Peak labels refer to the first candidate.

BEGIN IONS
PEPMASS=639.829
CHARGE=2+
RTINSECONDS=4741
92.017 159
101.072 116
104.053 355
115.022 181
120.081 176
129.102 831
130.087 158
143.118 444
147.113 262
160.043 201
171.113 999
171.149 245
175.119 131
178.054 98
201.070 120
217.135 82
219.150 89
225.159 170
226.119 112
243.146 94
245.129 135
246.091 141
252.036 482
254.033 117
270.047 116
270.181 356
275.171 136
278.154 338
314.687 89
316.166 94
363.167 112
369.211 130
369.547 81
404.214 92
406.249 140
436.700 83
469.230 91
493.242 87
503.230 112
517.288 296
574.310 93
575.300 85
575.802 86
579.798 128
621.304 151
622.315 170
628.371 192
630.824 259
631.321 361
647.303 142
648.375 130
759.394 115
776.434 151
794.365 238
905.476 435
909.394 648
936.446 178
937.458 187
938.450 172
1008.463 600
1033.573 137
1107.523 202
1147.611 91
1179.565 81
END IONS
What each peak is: 147.113 (y1+ +K); 278.154 (y2+ +M); 406.249 (y3+ +K); 648.375 (y5+ +LE); 776.434 (y6+ +Q); 905.476 (y7+ +E); 1033.573 (y8+ +K); 517.288 (y8++); 1147.611 (y9+ +N); 574.310 (y9++); 246.091 (b2+ +MN); 503.230 (b4+ +KE); 129.102 (y1-H2O+); 130.087 (y1-NH3+); 630.824 (p-H2O++); 631.321 (p-NH3++); 101.072 (immonium Q); 104.053 (immonium M)
Leading candidate: MNKEQLEKMK
Conf.: 0.99
PTMs: none; Formula: C53H95N15O17S2; Calculated mass: 1277.6472 Da; Explained intensity: 33%; Bonds covered: 8 of 9; Taxon: Staphylococcus aureus; Observed mass: 1277.643 Da; Residues the ladder does not order: L6-E7
Probable co-eluting peptide: VAVVDFNEEGAK/2 at m/z 639.32, with 171.113 (b2+); 270.181 (b3+); 275.171 (y3+); 404.214 (y4+); 647.303 (y6+); 794.365 (y7+); 909.394 (y8+); 1008.463 (y9+)

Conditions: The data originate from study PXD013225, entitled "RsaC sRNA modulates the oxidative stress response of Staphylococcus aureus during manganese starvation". The sample material stems from Staphylococcus aureus. Recorded for this sample: material: cytoplasmic proteins; method: label-free nanoLC-MS/MS. The enzyme used for digestion was trypsin.